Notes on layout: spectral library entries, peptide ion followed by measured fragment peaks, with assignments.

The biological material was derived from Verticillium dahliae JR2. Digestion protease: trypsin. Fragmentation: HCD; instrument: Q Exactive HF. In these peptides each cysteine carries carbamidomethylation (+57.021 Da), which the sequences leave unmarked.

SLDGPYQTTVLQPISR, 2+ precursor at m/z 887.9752
136.075; 372 <imm. Y>
155.082; 575 <internal GP>
173.129; 2185 <a2>
175.119; 530 <y1>
201.124; 600 <b2>
222.441; 596
233.128; 1278 <internal PY-CO>
261.124; 657 <internal PY>
262.151; 1215 <y2>
270.108; 476 <internal DGP>
272.172; 2079
278.149; 402
286.139; 325 <internal LDG>
292.129; 323 <internal YQ>
305.362; 339
316.151; 317 <b3>
335.173; 319
387.165; 325
389.181; 1631 <internal PYQ>
405.173; 316
446.203; 586 <internal GPYQ>
472.289; 9999 <y4>
502.188; 387
600.349; 3195 <y5>
615.279; 396 <b6-H2O>
701.888; 499 <y12^2>
713.434; 5087 <y6>
761.343; 342 <b7>
812.504; 2990 <y7>
913.545; 6210 <y8>
1014.599; 8363 <y9>
1015.590; 2457
1044.481; 339 <b10-H2O>
1125.624; 1472 <y10-NH3>
1142.648; 4826 <y10>
1305.710; 619 <y11>
1345.534; 1192
1402.752; 1153 <y12>
1459.786; 1401 <y13>
1574.804; 451 <y14>
Assignment confidence: confident, 99%